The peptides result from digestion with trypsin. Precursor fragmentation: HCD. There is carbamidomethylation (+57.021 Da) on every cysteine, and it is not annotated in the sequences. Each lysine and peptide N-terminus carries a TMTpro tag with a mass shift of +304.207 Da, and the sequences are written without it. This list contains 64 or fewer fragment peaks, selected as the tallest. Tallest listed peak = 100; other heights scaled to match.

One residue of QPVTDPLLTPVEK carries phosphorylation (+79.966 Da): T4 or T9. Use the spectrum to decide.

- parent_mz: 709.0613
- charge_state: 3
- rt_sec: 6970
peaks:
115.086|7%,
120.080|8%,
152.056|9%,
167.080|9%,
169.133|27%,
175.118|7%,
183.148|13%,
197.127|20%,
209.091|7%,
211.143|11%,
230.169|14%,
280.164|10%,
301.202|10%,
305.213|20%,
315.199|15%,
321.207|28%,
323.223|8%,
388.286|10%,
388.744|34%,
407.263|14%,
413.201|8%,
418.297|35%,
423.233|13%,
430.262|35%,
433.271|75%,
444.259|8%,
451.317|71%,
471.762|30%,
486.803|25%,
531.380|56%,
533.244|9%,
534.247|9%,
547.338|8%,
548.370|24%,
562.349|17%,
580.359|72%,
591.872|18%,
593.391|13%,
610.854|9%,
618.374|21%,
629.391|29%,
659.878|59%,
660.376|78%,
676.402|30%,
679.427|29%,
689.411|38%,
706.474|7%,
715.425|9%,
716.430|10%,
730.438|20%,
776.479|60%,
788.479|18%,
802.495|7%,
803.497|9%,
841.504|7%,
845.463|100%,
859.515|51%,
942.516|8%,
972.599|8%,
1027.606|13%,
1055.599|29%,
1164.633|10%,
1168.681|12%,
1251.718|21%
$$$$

The modification must be on T9, not on T4, to fit b4+ at 730.438, b5+ at 845.463 and b7+ at 1055.599. Assigned site T9: QPVTDPLLT[+79.9663]PVEK.

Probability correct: 99%
What each peak is: 169.133 -> int(PV-CO) | 183.148 -> int(PL-CO) | 197.127 -> int(PV) | 211.143 -> int(PL) | 305.213 -> whole tag | 388.744 -> y4++ | 413.201 -> int(PVTD) | 430.262 -> y5-H3PO4++ | 433.271 -> b1+ | 451.317 -> y1+ | 486.803 -> y6-H3PO4++ | 562.349 -> y2-H2O+ | 580.359 -> y2+ | 591.872 -> y8-H3PO4++ | 629.391 -> b3+ | 676.402 -> parent-H3PO4+++ | 679.427 -> y3+ | 730.438 -> b4+ | 776.479 -> y4+ | 845.463 -> b5+ | 859.515 -> y5-H3PO4+ | 942.516 -> b6+ | 972.599 -> y6-H3PO4+ | 1027.606 -> a7+ | 1055.599 -> b7+ | 1168.681 -> b8+ | 1251.718 -> b9-H3PO4+